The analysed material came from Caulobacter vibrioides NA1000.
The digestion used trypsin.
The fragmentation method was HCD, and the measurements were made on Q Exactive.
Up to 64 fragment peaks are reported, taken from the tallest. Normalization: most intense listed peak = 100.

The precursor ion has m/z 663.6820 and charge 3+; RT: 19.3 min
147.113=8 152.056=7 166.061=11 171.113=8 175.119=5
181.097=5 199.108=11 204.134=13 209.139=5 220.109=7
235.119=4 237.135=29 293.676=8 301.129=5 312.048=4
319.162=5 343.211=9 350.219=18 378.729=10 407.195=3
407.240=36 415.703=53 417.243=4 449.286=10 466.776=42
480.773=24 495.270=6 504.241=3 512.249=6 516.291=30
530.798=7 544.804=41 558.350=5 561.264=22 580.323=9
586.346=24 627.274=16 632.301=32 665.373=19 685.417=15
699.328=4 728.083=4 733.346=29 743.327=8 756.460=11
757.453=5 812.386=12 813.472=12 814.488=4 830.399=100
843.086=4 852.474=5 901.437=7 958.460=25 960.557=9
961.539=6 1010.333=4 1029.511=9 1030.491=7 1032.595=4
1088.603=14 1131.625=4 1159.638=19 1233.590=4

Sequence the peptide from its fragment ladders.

The precursor at m/z 663.6820, charge 3+, has a neutral mass of 1988.024 Da.

y series, reading in from the C-terminus, initial value water plus a proton (19.018):
y1 147.113: +128.095 = K
y2 204.134: +57.021 = G
y3 319.162: +115.028 = D
y5 504.241: +185.079 = a mass that would fit A + N, or G + Q
y6 561.264: +57.023 = G
y7 632.301: +71.037 = A
y8 733.346: +101.045 = T
y9 830.399: +97.053 = P
y10 901.437: +71.038 = A
y11 958.460: +57.023 = G
y(n) 1233.590: +275.130 = a mass that would fit F + Q, or K + M(+15.99)
From the end of the y ladder to the whole peptide (MH+): 755.44 = a stretch that the mass alone does not identify

Take a proton (1.007) as the start and read the b series from the N-terminus:
b2 237.135: +236.128 = a mass that would fit H + V
b3 350.219: +113.084 = L/I
b4 449.286: +99.067 = V
b5 586.346: +137.060 = H
b6 685.417: +99.071 = V
b7 756.460: +71.043 = A
b8 813.472: +57.012 = G
b(n) 1088.603: +275.131 = a mass that would fit F + Q, or K + M(+15.99)
b(n) 1159.638: +71.035 = A

Across the two ladders, b 813.472 to the complement of y 958.460: 218.11 = a mass that would fit A + F

These steps get as far as [236.128]LVHVAG[218.11]GAPTAG[185.079]DGK, leaving the gaps open. Read L as L or I.

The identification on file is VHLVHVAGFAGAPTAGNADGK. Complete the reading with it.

VH accounts for the 236.128 gap (calc. 236.127).
FA accounts for the 218.11 gap (calc. 218.106).
NA accounts for the 185.079 gap (calc. 185.080).
Whole peptide: calculated 1988.023 Da, measured 1988.024.

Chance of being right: 99%
Annotation:
147.11,y1+
171.11,int. VA
181.10,int. PT-H2O
199.11,int. PT
204.13,y2+
209.14,a2+
237.14,b2+
293.68,b5++
319.16,y3+
343.21,b6++
350.22,b3+
378.73,b7++
407.20,y9-NH3++
407.24,b8++
415.70,y9++
449.29,b4+
480.77,b9++
504.24,y5+
512.25,int. PTAGNA
516.29,b10++
544.80,b11++
558.35,a5+
561.26,y6+
580.32,b12++
586.35,b5+
632.30,y7+
685.42,b6+
733.35,y8+
756.46,b7+
812.39,y9-H2O+
813.47,b8+
830.40,y9+
901.44,y10+
958.46,y11+
1088.60,b11+
1159.64,b12+
1233.59,y14+